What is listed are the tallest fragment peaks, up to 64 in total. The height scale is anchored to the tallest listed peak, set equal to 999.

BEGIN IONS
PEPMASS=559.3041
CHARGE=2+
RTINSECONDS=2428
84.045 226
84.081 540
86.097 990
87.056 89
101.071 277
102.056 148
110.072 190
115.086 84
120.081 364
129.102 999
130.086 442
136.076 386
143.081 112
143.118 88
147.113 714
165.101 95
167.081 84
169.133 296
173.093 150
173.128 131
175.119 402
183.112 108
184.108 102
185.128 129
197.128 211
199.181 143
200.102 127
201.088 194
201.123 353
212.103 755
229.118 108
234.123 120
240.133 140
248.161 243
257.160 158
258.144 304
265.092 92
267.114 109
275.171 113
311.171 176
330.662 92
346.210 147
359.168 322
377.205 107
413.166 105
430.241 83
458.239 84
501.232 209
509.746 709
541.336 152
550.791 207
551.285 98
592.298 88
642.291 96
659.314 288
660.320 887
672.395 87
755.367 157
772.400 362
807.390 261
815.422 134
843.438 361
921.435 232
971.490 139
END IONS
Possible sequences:
#1 [Gln->pyro-Glu]-QRYEVLAQK [95%]
Monoisotopic mass: 1116.5928 Da; Error: +0.8 ppm; Matched intensity: 45%; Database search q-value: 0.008; Source protein: Keratin, type I cytoskeletal 20 (Krt20, Q9D312); Position in protein: 251-259; Measured neutral mass: 1116.594 Da; Order not fixed by the main ion series: Q1-V5
Peak assignments: y1 +K 147.113, y2 +Q 275.171, y3 +A 346.210, b5 659.314, b6 +L 772.400, b7 +A 843.438, b8 +Q 971.490, y1-18 129.102, y1-17 130.086, y2-18 257.160, y2-17 258.144, y5-17 541.336, b5-17 642.291, b6-17 755.367, a1 84.045, p-17^2 550.791, Imm-K-17 84.081, Imm-L/I 86.097, Imm-Q 101.071, Imm-E 102.056, Imm-Y 136.076

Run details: Derived from Mus musculus. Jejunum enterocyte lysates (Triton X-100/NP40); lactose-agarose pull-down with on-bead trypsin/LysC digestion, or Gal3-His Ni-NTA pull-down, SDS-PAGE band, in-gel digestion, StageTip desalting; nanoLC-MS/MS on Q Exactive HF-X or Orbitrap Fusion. Protease: trypsin. Fragmentation type: HCD.